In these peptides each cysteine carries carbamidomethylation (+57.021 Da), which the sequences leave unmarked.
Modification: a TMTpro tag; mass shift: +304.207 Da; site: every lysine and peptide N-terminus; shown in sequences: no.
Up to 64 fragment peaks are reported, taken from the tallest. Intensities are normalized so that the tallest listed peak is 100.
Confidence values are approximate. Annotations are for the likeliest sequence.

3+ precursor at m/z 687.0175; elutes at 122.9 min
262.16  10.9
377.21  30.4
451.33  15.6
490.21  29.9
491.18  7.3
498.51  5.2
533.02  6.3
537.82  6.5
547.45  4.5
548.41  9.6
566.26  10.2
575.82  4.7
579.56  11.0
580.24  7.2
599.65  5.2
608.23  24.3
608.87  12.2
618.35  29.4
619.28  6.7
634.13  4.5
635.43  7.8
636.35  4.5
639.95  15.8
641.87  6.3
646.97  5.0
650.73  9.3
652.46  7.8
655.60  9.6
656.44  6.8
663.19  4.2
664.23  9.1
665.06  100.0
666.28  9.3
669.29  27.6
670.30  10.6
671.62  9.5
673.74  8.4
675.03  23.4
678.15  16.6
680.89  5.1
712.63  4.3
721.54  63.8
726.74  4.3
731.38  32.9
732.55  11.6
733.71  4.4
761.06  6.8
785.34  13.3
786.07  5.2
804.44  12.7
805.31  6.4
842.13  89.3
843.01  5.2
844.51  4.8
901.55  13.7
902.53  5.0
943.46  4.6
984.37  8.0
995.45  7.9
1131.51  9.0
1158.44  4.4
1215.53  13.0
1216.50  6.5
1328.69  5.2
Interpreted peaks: y2 = 262.16, y3 = 377.21, y4 = 490.21, y5 = 618.35, y6 = 731.38, y7 = 844.51, y8 = 901.55, y8^2+ = 451.33, y9^2+ = 533.02, b3 = 635.43, b7 = 995.45, b8 = 1158.44, b9 = 1215.53, b9^2+ = 608.23, b10 = 1328.69, b10^2+ = 665.06, b11^2+ = 721.54, b12^2+ = 785.34, b13^2+ = 842.13, y4 iso1 = 491.18, y5 iso1 = 619.28, y6 iso1 = 732.55, y8 iso1 = 902.53, b9 iso1 = 1216.50
Likeliest peptide: NTDGSTDYGILQIN[Deamidated]SR (high, 95%)
Modifications: deamidation on N14; Chemical formula: C80[13C]7H140N22[15N]2O33; Theoretical neutral mass: 2058.0190 Da; Error: +5.7 ppm; Matched intensity: 61%; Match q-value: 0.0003; Taxon: Gallus gallus; Measured neutral mass: 2058.031 Da

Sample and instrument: Species: Homo sapiens. Recorded for this sample: strain: HEK293A; material: cells; extract: streptavidin pulldown of biotinylated proteins; multiplexed conditions: Galphaq(Q209L)-TurboID, Galphaq(wild type)-TurboID, TurboID-CaaX control. The proteins had been digested by trypsin. MS/MS on Orbitrap Fusion, fragmentation by CID. Fragments were measured at unit resolution, so match them within 0.5 m/z.